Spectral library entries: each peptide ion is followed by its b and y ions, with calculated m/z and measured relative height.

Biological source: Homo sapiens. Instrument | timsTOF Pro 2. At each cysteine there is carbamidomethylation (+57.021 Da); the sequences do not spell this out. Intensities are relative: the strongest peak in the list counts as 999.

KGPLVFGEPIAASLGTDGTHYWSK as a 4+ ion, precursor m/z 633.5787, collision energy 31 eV
420.224 312 y3
463.261 555 b9++
495.329 319 b5
555.321 326 b11++
576.259 340 y10++
583.287 291 y4
632.801 409 y11++
642.397 257 b6
676.318 708 y12++
699.419 340 b7
711.836 340 y13++
720.346 291 y5
747.355 902 y14++
827.446 208 b17++
828.461 999 b8
852.423 305 y16++
925.514 264 b9
993.442 500 y8
1038.598 326 b10
1094.490 326 y9
1151.512 69 y10

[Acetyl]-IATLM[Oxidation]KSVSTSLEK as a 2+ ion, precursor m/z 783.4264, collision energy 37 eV
276.155 999 y2
389.239 565 y3
476.271 101 y4
588.306 777 b5
716.401 585 b6
763.420 706 y7
803.433 807 b7
850.452 363 y8
1177.613 101 b11
1290.697 454 b12

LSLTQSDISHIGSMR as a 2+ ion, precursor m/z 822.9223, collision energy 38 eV
314.207 314 b3
393.191 383 y3
415.255 722 b4
450.213 540 y4
543.314 151 b5
563.297 415 y5
630.346 88 b6
700.356 408 y6
745.373 402 b7
787.388 999 y7
858.457 408 b8
900.472 905 y8
945.489 264 b9
1015.499 327 y9
1082.548 396 b10
1102.531 905 y10
1195.632 214 b11
1230.590 232 y11
1331.637 138 y12
1444.721 63 y13

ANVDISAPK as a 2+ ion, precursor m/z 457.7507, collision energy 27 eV
244.166 304 y2
285.156 180 b3
315.203 285 y3
400.183 129 b4
402.235 311 y4
513.267 81 b5
515.319 450 y5
600.299 96 b6
630.346 999 y6
671.336 135 b7
729.414 628 y7
843.457 427 y8

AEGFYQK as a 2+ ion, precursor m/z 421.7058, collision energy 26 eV
275.171 95 y2
405.177 40 b4
438.235 252 y3
585.303 173 y4
642.325 999 y5
771.367 136 y6

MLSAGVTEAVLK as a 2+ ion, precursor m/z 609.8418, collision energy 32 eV
245.132 225 b2
260.197 117 y2
332.164 188 b3
359.265 48 y3
403.201 63 b4
430.302 110 y4
460.222 76 b5
559.291 69 b6
559.345 126 y5
660.339 61 b7
660.393 300 y6
759.461 151 y7
789.381 67 b8
816.483 678 y8
860.418 48 b9
887.520 389 y9
959.487 56 b10
974.552 999 y10
1072.571 85 b11
1087.636 248 y11

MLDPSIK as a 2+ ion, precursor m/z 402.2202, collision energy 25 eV
245.132 83 b2
260.197 77 y2
347.229 109 y3
360.159 94 b3
444.282 914 y4
544.244 67 b5
559.309 485 y5
657.328 71 b6
672.393 999 y6

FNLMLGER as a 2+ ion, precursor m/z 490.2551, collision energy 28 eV
262.119 999 b2
361.183 452 y3
375.203 64 b3
474.267 489 y4
605.308 542 y5
718.392 74 y6
832.435 186 y7

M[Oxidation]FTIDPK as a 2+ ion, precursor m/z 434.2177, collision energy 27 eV
244.166 999 y2
295.111 433 b2
359.193 79 y3
396.159 195 b3
472.277 512 y4
509.243 177 b4
573.324 880 y5
624.270 267 b5
720.393 303 y6
721.323 195 b6

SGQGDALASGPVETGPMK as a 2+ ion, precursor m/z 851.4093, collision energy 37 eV
330.141 270 b4
375.206 185 y3
432.228 704 y4
445.168 255 b5
516.205 295 b6
533.275 335 y5
629.289 509 b7
662.318 255 y6
700.326 999 b8
787.358 390 b9
844.380 375 b10
858.439 315 y8
915.460 485 y9
1002.492 834 y10
1040.501 470 b12
1073.530 300 y11
1169.543 115 b13
1186.614 175 y12
1257.651 335 y13
1270.591 195 b14
1372.678 175 y14
1429.699 135 y15

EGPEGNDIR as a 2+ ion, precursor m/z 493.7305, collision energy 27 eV
284.124 177 b3
288.203 233 y2
403.230 142 y3
413.167 124 b4
470.188 68 b5
517.273 177 y4
574.294 999 y5
699.258 91 b7
703.337 439 y6
800.390 148 y7
857.411 89 y8

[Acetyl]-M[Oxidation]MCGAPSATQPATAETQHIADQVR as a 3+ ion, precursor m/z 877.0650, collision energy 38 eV
190.053 215 b1
321.094 557 b2
402.246 246 y3
481.124 307 b3
517.273 388 y4
534.283 296 y9++
538.146 588 b4
588.310 161 y5
609.183 411 b5
634.323 54 y11++
684.847 108 y12++
701.394 173 y6
706.236 250 b6
720.365 204 y13++
768.892 373 y14++
832.921 288 y15++
838.453 146 y7
883.445 207 y16++
918.964 277 y17++
962.480 223 y18++
965.353 204 b9
966.512 135 y8
1011.006 999 y19++
1046.525 192 y20++
1067.559 54 y9
1075.035 450 y21++
1155.051 250 y22++
1220.571 284 y23++
1267.639 96 y11

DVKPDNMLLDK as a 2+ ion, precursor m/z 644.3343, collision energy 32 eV
262.140 386 y2
343.198 449 b3
375.224 259 y3
440.250 171 b4
488.308 190 y4
555.277 367 b5
619.348 373 y5
669.320 348 b6
733.391 272 y6
800.361 341 b7
848.418 303 y7
913.445 322 b8
945.471 999 y8
1026.529 341 b9
1073.566 379 y9
1141.556 322 b10

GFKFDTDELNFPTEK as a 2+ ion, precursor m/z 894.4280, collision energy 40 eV
276.155 577 y2
333.192 593 b3
377.203 357 y3
474.256 999 y4
480.261 552 b4
595.287 779 b5
621.324 244 y5
696.335 81 b6
735.367 463 y6
811.362 276 b7
848.451 341 y7
940.405 260 b8
1053.489 341 b9
1092.521 292 y9
1167.532 300 b10
1193.568 227 y10
1308.595 89 y11
1314.600 374 b11
1455.664 487 y12